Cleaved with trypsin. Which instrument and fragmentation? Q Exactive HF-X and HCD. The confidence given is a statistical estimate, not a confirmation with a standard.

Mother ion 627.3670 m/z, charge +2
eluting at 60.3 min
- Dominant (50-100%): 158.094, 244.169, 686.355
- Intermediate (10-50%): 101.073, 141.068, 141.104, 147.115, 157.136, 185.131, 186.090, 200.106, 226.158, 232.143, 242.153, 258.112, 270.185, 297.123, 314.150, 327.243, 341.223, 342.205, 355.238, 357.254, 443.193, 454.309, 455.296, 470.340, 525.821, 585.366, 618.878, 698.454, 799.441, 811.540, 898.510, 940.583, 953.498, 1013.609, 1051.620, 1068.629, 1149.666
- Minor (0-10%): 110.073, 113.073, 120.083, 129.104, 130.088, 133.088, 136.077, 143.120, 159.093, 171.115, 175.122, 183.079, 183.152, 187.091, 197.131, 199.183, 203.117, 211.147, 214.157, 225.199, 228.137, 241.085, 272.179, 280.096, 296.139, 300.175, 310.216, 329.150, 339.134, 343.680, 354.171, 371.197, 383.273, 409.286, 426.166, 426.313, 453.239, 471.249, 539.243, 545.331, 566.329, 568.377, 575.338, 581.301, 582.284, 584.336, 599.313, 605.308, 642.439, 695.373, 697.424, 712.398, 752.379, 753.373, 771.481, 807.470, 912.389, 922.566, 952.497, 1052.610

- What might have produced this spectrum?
  NAQELLDLLPK 0.99

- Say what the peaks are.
  101.073 → immonium Q
129.104 → y1-H2O
130.088 → y1-NH3
147.115 → y1
158.094 → a2
186.090 → b2
187.091 → b2+i
226.158 → y2-H2O
244.169 → y2
296.139 → b3-H2O
297.123 → b3-NH3
314.150 → b3
329.150 → internal-AQE
342.205 → internal-LLD
357.254 → y3
371.197 → internal-QEL
426.166 → b4-NH3
443.193 → b4
470.340 → y4
471.249 → internal-ELLD
525.821 → y9-H2O^2
585.366 → y5
698.454 → y6
811.540 → y7
922.566 → y8-H2O
940.583 → y8
1051.620 → y9-NH3
Looks chimeric with: AIGLVIPELDGR/2 at m/z 626.87, with y1 175.122, b2 185.131, y2 232.143, b3 242.153, b4 355.238, b5 454.309, y6 686.355, y7 799.441, y8 898.510